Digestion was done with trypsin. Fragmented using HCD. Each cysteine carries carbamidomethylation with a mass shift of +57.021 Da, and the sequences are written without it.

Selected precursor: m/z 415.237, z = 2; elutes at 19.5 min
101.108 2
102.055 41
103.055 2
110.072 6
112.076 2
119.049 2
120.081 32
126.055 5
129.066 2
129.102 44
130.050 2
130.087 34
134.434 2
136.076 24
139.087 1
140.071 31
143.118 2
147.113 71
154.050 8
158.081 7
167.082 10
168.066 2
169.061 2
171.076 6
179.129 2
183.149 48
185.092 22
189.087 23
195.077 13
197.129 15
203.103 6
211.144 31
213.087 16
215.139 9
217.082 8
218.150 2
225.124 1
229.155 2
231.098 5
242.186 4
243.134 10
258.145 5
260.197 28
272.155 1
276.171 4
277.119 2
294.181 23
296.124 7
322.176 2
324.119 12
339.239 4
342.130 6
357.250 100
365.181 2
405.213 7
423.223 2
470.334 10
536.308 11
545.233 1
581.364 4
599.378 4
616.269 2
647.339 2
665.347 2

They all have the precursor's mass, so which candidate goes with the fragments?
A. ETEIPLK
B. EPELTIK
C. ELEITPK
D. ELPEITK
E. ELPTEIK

Final answer: A, ETEIPLK.

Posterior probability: 99%
Identified fragments: y1 at 147.113 | y2 at 260.197 | y3 at 357.250 | y4 at 470.334 | y5 at 599.378 | b2 at 231.098 | y1-H2O at 129.102 | y1-NH3 at 130.087 | y2-H2O at 242.186 | y3-H2O at 339.239 | y5-H2O at 581.364 | b2-H2O at 213.087 | b3-H2O at 342.130 | b6-H2O at 665.347 | a1 at 102.055 | a2 at 203.103 | internal IP-CO at 183.149 | internal IP at 211.144 | internal EI-CO at 215.139 | internal EI-H2O at 225.124 | internal EI at 243.134 | imm K at 101.108